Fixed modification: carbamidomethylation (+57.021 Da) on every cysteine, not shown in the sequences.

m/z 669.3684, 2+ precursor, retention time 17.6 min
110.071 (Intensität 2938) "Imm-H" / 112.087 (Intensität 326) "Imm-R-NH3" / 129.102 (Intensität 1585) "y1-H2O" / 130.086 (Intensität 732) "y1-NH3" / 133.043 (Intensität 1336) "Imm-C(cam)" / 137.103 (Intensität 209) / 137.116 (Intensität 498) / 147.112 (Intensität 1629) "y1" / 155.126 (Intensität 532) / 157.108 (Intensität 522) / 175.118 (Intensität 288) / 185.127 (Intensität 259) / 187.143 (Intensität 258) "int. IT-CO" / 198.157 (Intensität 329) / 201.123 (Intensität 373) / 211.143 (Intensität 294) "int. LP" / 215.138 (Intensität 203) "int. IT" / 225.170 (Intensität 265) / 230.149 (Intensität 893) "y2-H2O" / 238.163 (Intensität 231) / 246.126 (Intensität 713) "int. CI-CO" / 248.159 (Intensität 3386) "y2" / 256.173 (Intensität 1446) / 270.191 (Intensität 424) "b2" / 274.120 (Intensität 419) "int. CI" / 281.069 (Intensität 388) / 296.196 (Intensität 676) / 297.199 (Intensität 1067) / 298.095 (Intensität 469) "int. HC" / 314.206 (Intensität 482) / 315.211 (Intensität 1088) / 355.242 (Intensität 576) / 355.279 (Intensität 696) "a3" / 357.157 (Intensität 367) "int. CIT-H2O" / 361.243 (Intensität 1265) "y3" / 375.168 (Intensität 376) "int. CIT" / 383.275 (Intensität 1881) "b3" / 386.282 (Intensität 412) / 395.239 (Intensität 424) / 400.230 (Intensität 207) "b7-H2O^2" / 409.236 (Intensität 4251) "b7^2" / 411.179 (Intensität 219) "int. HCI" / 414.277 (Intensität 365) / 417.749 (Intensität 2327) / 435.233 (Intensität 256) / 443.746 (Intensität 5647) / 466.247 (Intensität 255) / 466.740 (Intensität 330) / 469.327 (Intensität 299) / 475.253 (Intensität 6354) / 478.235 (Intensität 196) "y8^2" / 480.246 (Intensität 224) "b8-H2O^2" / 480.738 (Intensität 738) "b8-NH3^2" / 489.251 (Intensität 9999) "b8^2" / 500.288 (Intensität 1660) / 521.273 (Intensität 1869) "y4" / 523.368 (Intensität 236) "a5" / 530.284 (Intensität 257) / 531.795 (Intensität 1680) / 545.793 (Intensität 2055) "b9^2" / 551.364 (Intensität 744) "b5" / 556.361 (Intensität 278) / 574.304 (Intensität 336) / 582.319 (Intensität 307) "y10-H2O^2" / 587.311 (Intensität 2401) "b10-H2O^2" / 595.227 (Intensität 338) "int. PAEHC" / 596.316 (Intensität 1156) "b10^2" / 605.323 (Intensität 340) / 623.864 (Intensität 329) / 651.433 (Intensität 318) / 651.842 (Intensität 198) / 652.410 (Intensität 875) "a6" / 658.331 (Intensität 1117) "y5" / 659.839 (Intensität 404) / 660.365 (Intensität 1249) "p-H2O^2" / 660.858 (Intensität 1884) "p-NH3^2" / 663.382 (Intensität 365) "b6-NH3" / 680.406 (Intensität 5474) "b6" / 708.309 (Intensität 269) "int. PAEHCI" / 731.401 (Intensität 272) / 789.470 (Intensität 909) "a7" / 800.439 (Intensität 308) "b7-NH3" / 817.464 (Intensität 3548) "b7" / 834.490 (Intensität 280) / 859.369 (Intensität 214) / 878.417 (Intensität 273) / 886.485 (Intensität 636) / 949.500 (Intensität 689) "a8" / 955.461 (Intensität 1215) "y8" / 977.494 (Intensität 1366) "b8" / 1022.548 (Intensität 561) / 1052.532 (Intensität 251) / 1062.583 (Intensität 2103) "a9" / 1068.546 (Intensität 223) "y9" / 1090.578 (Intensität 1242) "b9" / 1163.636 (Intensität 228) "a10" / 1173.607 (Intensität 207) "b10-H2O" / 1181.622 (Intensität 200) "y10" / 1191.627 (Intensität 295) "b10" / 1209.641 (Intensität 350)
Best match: RLLPAEHCITK
Probability correct: 0.99
Modified residues: only the fixed ones | Formula: C58H100N18O16S | Calculated mass: 1336.7285 Da | Precursor neutral mass: 1336.722 Da | Order taken from the database: P4-A5

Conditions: Sample species: Homo sapiens. The sample: strain: HEK293; material: cells; extract: total proteome; method: SILAC labelling; fraction: 13. Protein cleavage by trypsin. Ions fragmented via HCD.